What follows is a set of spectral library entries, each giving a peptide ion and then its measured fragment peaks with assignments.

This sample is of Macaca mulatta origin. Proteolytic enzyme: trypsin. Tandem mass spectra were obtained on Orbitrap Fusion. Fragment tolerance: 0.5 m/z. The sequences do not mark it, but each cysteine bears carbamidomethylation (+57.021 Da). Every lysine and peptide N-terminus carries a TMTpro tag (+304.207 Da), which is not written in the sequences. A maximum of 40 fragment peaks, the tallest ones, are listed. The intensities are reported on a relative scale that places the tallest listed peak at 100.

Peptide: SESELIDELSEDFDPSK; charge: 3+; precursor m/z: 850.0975
<peaks>
1080.6;100
830.6;73
1081.1;66
635.4;62 = y3
1080.1;56
371.3;49
1081.6;30
750.5;20 = y4
826.5;16 = b12++
1320.8;16 = b9
660.8;16 = b9++
538.4;16 = y2
900.6;15
594.2;14
372.3;12
951.4;12
963.6;11 = b6
451.2;11 = y1
759.9;10 = b11-H2O++
667.5;10
899.9;10 = b13++
1207.7;10 = b8
838.9;10
604.3;10 = b8++
941.1;10
1914.0;9 = b14
897.5;9 = y5
838.1;8
737.4;8 = b4
832.2;8
1012.6;7 = y6
751.5;7 = y4 isotope
636.5;6 = y3 isotope
817.3;6 = b12-H2O++
946.6;6 = b6-NH3
634.5;6
661.3;6
786.5;5
1082.1;5
940.6;5
</peaks>
Chance of being right: 99%

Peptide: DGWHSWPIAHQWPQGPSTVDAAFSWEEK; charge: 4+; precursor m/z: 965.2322
<peaks>
1093.9;100 = b26+++
1136.9;70 = b17++ or b27+++
910.8;68 = b22+++
1044.9;29
887.0;28
709.4;28 = y3
580.4;28 = y2
903.7;27 = b12++
911.3;25
982.9;23
983.4;22
982.5;20 = y5
451.3;18 = y1
983.9;18
988.8;18 = b24+++
1127.1;17
1094.8;15
895.5;14 = y4
1006.5;14
1033.2;14
1137.4;13
1129.6;13 = y6
1030.1;13
930.4;13
1099.5;12
1200.7;12 = y7
1073.6;12 = b6
581.4;12 = y2 isotope
1008.7;12
748.5;12
1063.7;12
924.4;11
936.5;11
911.7;11
942.0;11
1066.2;11
993.0;10
1146.5;10
1041.7;10
988.3;10
</peaks>
Chance of being right: 99%

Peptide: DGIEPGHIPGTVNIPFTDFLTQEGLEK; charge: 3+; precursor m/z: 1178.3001
<peaks>
1205.8;100 = y19++
1123.7;99 = b8
1829.0;82 = y13
1108.6;40 = y7
796.5;38 = b13++
719.3;37 = b4
852.9;37 = b14++
1010.5;37 = b7
1477.8;37 = b12
1124.6;33 = b8 isotope
1557.5;33 = y26++
1206.2;32
1097.4;28
1408.3;27
750.6;27 = y4
1392.3;26 = b23++
1128.1;25
1830.0;24 = y13 isotope
1705.0;24 = b14
673.2;23
1368.8;23 = y9
1213.8;23
1096.9;23
1151.8;23
879.5;22 = y5
1275.8;21
1345.9;19
1228.5;19
1241.1;19
1346.6;19
1027.7;18
1095.7;18 = a8
975.1;17 = b16++
1542.8;17
1231.9;17
1141.9;17
1392.7;16
506.0;16 = b7++
1075.4;16
1221.9;15 = y8
</peaks>
Chance of being right: 99%